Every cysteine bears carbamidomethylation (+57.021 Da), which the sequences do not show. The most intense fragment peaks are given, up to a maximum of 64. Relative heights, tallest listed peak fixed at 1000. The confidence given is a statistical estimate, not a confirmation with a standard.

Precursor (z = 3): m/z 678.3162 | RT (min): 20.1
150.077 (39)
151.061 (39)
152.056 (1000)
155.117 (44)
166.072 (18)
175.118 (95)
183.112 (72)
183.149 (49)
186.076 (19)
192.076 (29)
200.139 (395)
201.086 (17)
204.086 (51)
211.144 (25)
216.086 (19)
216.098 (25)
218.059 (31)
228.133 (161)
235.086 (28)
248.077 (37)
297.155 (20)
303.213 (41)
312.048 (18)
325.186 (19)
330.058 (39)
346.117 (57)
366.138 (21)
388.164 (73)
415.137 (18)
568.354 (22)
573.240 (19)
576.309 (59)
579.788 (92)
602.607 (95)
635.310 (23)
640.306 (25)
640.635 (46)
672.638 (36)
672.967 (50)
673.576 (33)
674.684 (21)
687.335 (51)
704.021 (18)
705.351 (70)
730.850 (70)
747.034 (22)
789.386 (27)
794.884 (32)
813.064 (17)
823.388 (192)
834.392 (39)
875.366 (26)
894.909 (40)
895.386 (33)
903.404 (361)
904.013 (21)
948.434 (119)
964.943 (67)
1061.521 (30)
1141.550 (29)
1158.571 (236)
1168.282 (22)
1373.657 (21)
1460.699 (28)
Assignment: NLCGQSSQPLNEEGSEKR
ID confidence: very strong
Molecular formula: C80H133N27O33S; Error: -0.6 ppm; Intensity explained: 58%; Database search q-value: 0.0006; Neutral mass: 2031.927 Da
Annotated peaks:
- 175.118: y1
- 183.149: internal PL-CO
- 200.139: a2
- 211.144: internal PL
- 216.098: internal QS
- 218.059: internal CG
- 228.133: b2
- 303.213: y2
- 325.186: internal PLN
- 346.117: internal CGQ
- 388.164: b3
- 573.240: b5
- 576.309: y5
- 579.788: y10++
- 602.607: y16+++
- 635.310: y11-NH3++
- 672.638: parent-NH3+++
- 672.967: parent-NH3+++ isotope
- 687.335: y12++
- 705.351: y6
- 730.850: y13++
- 794.884: y14++
- 823.388: y15++
- 834.392: y7
- 875.366: b8
- 903.404: y16++
- 948.434: y8
- 1061.521: y9
- 1141.550: y10-NH3
- 1158.571: y10
- 1373.657: y12
- 1460.699: y13

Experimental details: Proteins were proteolysed with trypsin. Frag. method: HCD.